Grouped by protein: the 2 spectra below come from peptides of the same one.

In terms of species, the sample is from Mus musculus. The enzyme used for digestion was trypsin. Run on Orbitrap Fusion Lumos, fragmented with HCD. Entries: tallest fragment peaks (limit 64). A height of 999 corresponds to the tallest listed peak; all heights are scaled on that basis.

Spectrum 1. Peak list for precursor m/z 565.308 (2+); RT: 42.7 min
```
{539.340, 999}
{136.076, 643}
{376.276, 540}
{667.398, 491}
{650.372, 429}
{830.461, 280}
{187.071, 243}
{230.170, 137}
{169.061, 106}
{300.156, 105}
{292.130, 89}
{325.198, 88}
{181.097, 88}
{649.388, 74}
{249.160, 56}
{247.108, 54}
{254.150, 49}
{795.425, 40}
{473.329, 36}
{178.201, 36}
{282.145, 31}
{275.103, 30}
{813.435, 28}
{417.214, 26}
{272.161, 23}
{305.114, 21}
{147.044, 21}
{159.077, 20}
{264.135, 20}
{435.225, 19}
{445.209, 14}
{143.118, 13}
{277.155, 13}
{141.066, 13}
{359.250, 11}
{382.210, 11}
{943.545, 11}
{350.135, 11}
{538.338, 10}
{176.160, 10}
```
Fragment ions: 376.276: y1 +K[+229.1629] | 539.340: y2 +Y | 667.398: y3 +Q | 830.461: y4 +Y | 943.545: y5 +L | 187.071: b2 +EG | 300.156: b3 +L | 359.250: y1-NH3 | 649.388: y3-H2O | 650.372: y3-NH3 | 813.435: y4-NH3 | 169.061: b2-H2O | 282.145: b3-H2O | 445.209: b4-H2O | 159.077: a2 | 272.161: a3 | 249.160: int LY-CO | 264.135: int YQ-CO | 277.155: int LY | 292.130: int YQ | 136.076: Y immonium | 230.170: tag ion
Candidate sequences: {"EGLYQYK[+229.1629]": 0.99}

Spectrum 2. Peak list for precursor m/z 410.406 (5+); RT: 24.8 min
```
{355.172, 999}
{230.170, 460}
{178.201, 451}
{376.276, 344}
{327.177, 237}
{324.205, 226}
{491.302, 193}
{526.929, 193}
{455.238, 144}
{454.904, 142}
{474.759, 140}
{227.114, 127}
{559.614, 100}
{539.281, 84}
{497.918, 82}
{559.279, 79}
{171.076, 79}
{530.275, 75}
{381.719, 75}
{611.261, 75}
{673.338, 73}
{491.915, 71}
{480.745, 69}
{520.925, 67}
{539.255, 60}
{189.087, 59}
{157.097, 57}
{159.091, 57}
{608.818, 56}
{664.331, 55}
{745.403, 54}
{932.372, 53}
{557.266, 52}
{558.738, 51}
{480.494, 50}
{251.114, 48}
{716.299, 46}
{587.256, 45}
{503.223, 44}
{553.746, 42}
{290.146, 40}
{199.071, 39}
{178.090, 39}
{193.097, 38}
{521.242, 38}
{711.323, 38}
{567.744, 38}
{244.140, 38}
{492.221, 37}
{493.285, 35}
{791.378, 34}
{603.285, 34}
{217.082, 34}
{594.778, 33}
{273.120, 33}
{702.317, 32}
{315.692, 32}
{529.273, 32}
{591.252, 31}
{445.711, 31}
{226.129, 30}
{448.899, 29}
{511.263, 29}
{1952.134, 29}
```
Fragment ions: 376.276: y1 +K[+229.1629] | 491.302: y2 +D | 324.205: y3(2+) +R | 381.719: y4(2+) +D | 474.759: y5(2+) +W | 539.281: y6(2+) +E | 454.904: y8(3+) +ER | 497.918: y9(3+) +E | 526.929: y10(3+) +S | 559.279: y11(3+) +P | 217.082: b2 +ES | 557.266: b5 +RPS | 315.692: y3-NH3(2+) | 745.403: y4-NH3 | 530.275: y6-H2O(2+) | 608.818: y7-NH3(2+) | 673.338: y8-NH3(2+) | 199.071: b2-H2O | 355.172: b3-H2O | 178.090: b3-H2O(2+) | 539.255: b5-H2O | 189.087: a2 | 529.273: a5 | 226.129: int SR-H2O | 244.140: int SR | 587.256: int REWD | 159.091: W immonium | 230.170: tag ion | 455.238: y8(3+) 13C | 559.614: y11(3+) 13C
Candidate sequences: {"ESRPSEEREWDRDK[+229.1629]": 0.99}

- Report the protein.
  Eukaryotic translation initiation factor 3 subunit A (Eif3a, P23116).

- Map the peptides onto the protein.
  EGLYQYK (69-75), ESRPSEEREWDRDK (1155-1168).

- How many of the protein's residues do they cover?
  21 of its 1344 residues (2%).